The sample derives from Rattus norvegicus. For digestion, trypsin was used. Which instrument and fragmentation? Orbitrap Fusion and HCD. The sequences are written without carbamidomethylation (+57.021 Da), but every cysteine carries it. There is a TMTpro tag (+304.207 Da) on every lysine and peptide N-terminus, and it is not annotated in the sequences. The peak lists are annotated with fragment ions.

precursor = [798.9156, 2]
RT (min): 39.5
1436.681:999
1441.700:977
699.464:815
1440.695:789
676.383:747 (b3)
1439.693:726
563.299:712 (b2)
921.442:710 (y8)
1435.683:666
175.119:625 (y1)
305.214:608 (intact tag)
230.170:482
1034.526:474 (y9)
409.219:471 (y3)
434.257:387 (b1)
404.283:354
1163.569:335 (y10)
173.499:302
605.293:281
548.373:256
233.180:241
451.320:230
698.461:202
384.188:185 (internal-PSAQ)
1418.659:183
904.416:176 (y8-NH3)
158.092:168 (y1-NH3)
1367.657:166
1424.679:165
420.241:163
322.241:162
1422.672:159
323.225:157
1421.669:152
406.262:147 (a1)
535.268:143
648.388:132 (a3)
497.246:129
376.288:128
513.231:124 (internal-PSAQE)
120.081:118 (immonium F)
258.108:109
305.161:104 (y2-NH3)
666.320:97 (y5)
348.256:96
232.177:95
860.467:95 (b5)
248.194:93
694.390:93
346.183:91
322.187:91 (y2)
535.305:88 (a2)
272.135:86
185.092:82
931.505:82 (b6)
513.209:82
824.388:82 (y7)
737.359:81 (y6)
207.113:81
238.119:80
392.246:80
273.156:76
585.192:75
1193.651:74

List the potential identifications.
1) EELPSAQESFR (99%)

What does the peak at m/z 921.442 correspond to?
For m/z 921.442, the assignment is y8: the last 8 residues (PSAQESFR), charge 1+.